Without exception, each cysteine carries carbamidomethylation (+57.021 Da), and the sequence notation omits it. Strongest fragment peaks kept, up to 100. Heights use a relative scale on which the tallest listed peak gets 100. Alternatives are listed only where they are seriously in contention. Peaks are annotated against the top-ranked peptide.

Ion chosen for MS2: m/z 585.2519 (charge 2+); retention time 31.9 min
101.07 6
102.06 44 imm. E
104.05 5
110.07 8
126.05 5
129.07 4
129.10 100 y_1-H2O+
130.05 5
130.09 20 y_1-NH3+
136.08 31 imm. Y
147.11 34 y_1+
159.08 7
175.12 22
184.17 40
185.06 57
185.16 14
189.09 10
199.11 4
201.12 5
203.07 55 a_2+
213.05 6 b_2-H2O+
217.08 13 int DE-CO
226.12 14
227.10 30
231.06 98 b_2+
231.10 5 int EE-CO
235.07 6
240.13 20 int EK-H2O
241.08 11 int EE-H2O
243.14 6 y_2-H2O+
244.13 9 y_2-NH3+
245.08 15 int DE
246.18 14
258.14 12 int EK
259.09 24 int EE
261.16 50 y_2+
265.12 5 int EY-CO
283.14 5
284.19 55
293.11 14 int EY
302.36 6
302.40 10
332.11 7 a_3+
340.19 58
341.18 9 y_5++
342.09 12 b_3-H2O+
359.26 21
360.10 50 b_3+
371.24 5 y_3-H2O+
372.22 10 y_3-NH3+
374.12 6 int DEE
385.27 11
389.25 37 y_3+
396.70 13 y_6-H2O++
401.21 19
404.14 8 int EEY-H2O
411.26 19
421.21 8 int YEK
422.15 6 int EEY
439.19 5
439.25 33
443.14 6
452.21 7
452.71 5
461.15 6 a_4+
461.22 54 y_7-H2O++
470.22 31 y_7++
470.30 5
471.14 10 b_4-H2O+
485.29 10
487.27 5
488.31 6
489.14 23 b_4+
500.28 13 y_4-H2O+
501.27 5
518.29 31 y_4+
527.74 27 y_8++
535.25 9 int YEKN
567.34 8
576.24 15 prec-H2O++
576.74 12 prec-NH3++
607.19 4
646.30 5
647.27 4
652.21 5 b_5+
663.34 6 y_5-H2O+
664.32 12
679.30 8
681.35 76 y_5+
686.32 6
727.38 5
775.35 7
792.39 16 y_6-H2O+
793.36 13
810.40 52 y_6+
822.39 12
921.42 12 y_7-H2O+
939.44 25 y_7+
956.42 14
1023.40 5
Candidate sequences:
- DDEEYEKNK, 0.99
Mods: none
Monoisotopic mass: 1168.4884 Da
Precursor error: +0.7 ppm
Explained intensity: 64%
Cleavages seen: 8 of 8

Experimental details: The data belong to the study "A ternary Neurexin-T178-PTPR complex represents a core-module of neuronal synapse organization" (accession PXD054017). The study's record names Mus musculus and Rattus norvegicus. The sample: material: brain membrane fraction; treatment: none (input membranes); method: Q Exactive HF-X, HCD top25. Cleaved with trypsin. MS/MS fragmentation: HCD.